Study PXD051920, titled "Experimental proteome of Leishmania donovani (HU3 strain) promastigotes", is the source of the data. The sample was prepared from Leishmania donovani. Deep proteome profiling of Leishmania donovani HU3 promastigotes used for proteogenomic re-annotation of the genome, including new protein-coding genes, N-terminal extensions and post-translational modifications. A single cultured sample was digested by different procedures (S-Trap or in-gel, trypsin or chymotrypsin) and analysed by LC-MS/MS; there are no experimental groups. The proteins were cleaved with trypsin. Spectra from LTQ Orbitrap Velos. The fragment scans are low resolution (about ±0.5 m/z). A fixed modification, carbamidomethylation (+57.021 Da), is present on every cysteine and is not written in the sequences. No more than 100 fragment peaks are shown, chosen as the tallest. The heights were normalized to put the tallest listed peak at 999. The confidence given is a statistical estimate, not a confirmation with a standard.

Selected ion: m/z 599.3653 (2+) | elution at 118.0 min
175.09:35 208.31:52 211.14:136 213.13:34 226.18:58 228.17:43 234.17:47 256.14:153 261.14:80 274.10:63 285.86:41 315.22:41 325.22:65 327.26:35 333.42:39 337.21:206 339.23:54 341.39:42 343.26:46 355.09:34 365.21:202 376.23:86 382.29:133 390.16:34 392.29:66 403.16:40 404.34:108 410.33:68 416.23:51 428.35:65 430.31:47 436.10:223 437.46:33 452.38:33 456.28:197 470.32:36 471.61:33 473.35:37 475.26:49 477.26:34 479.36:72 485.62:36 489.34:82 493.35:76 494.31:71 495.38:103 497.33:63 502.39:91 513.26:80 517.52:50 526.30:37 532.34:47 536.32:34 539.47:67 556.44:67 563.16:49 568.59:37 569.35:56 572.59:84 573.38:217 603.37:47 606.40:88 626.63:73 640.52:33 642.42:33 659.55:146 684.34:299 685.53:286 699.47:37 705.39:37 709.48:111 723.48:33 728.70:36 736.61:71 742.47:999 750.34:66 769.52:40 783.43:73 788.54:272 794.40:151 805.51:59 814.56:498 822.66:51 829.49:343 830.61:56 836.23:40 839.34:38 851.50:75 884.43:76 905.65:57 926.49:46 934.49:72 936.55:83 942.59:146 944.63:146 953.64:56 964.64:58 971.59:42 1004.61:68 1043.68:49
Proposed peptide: GVVLSGPALGLSK, probability 0.98
Precursor error: +2.6 ppm
Precursor neutral mass: 1196.716 Da
Residues whose order the peaks leave open: G1-V3, P7-L9, S12-K13
Explained peaks:
742.47  y8
829.49  y9
456.28  b5
256.14  b3
794.40  b9
942.59  y10
404.34  y4
495.38  b6-H2O
513.26  b6
851.50  b10
428.35  a5
964.64  b11
830.61  y9 iso1
234.17  y2
228.17  a3